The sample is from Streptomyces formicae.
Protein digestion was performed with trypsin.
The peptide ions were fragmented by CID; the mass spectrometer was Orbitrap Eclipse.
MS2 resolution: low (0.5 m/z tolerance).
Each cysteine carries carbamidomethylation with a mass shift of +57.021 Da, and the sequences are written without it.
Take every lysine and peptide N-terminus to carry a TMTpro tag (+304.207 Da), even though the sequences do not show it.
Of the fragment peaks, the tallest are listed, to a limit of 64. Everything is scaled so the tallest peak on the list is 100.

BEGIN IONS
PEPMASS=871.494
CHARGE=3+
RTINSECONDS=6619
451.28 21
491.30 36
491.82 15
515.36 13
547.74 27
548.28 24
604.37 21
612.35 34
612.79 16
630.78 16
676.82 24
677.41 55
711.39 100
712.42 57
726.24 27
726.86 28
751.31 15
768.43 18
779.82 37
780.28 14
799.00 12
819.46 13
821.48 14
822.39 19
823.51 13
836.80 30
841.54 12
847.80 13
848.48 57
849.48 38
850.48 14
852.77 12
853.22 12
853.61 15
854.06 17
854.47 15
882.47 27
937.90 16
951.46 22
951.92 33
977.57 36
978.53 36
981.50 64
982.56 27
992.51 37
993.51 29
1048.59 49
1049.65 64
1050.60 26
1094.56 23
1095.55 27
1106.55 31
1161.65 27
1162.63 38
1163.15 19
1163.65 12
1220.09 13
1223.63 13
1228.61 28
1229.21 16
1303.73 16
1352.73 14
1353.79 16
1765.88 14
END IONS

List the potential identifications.
TVVYDVLEEVIAEHPVLLNR
Match probability: 0.99
Not ruled out: none

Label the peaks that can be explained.
711.39 [y6]; 1049.65 [b16(2+)]; 981.50 [b6]; 712.42 [y6+i]; 848.48 [y7]; 1048.59 [y9]; 1162.63 [b18(2+)]; 849.48 [y7+i]; 491.30 [b6(2+)]; 977.57 [y8]; 612.35 [b8(2+)]; 951.92 [b14(2+)]; 1106.55 [b17(2+)]; 726.86 [b10(2+)]; 882.47 [b5]; 982.56 [b6+i]; 1161.65 [y10]; 676.82 [b9(2+)]; 1094.56 [b7]; 604.37 [b3]; 630.78 [y11(2+)]; 854.47 [a5]; 1352.73 [b9]; 1220.09 [b19(2+)]; 515.36 [y4]; 1223.63 [b8]

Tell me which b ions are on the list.
b3, b5, b6, b7, b8, b9, b10, b14, b16, b17, b18 and b19.

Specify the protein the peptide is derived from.
DNA-directed RNA polymerase subunit beta' (rpoC, A0ABY3WDV2), residues 481 to 500.